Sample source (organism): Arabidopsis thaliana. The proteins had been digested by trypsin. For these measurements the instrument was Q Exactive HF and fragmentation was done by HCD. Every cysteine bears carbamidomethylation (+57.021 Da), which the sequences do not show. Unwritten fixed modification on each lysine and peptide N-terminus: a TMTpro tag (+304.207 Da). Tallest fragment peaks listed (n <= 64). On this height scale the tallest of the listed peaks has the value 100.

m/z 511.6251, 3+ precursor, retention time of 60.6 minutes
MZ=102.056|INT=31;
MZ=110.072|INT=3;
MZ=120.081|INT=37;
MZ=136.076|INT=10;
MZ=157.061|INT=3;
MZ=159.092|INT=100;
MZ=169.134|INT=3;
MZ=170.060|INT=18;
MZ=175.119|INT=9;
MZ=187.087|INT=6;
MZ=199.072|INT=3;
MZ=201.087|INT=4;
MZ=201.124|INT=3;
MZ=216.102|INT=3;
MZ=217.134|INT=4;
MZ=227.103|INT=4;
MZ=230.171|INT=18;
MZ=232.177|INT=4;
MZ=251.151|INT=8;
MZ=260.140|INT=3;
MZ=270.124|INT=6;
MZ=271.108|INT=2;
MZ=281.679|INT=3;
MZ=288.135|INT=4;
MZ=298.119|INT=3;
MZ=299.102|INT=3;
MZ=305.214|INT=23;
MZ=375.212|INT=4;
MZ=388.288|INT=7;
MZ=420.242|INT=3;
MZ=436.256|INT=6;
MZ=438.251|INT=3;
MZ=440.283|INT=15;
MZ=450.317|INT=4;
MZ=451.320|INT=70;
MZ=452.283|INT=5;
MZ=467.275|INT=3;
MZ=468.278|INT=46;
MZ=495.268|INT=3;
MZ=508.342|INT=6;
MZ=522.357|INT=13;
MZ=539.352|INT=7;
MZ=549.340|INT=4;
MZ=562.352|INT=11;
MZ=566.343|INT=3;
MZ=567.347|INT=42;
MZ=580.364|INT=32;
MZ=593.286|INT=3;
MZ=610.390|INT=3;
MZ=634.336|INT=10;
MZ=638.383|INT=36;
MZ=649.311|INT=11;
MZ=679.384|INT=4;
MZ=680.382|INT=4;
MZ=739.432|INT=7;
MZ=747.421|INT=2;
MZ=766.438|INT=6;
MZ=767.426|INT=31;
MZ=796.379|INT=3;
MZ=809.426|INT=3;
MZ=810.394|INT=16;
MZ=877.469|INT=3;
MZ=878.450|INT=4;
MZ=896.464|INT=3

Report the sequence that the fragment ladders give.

The precursor is at m/z 511.6251, its charge is 3+, and its neutral mass is 1531.853 Da.

Reading the y ions from the C-terminus, with water plus a proton (19.018) as the start:
y1 451.320: +432.302 = K(+304.21)
y2 580.364: +129.044 = E
y3 766.438: +186.074 = W
The whole peptide (MH+) lies 766.42 above the last y ion, matching residues not identified by this step

We read the b series from the N-terminus, starting from a proton (1.007):
b1 468.278: +467.271 = Y with the terminal +304.21
b2 567.347: +99.069 = V
b3 638.383: +71.036 = A
b4 767.426: +129.043 = E
Step from the final b ion to the whole peptide (MH+ - H2O): 747.42 = residues not identified by this step

For the matched peptide, YVAEWEK, the calculated mass is 1531.853 Da.

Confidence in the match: very strong, 98%
Matched peaks: 102.056 E immonium, 136.076 Y immonium, 159.092 W immonium, 201.087 int(AE), 281.679 y2-H2O²⁺, 305.214 intact tag, 375.212 y3-NH3²⁺, 440.283 a1, 451.320 y1, 468.278 b1, 539.352 a2, 549.340 b2-H2O, 562.352 y2-H2O, 567.347 b2, 580.364 y2, 610.390 a3, 638.383 b3, 739.432 a4, 766.438 y3, 767.426 b4, 877.469 y4-H2O, 878.450 y4-NH3